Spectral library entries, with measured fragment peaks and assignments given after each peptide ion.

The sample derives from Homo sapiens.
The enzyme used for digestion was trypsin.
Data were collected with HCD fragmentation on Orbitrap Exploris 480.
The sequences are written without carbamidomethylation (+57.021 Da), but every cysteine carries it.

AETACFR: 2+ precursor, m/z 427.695
100.112 ... 48
101.071 ... 50
102.055 ... 148 "Imm-E"
110.071 ... 83
127.086 ... 48
129.066 ... 46
129.102 ... 574
136.076 ... 999
143.118 ... 52
147.113 ... 67
155.082 ... 95
173.092 ... 280 "a2"
175.119 ... 148 "y1"
201.088 ... 160 "b2"
207.113 ... 724
226.121 ... 116
226.357 ... 405
226.389 ... 50
232.141 ... 83
235.108 ... 168
244.132 ... 64
244.168 ... 78
283.141 ... 53
345.224 ... 91
372.190 ... 55
378.210 ... 99
401.724 ... 106
474.269 ... 103
482.219 ... 122 "y3"
487.749 ... 131
514.261 ... 47
523.268 ... 370
553.253 ... 132 "y4"
585.298 ... 46
603.311 ... 235
626.294 ... 85
654.303 ... 405 "y5"
674.348 ... 478
740.341 ... 101
802.437 ... 50
Match confidence: 98%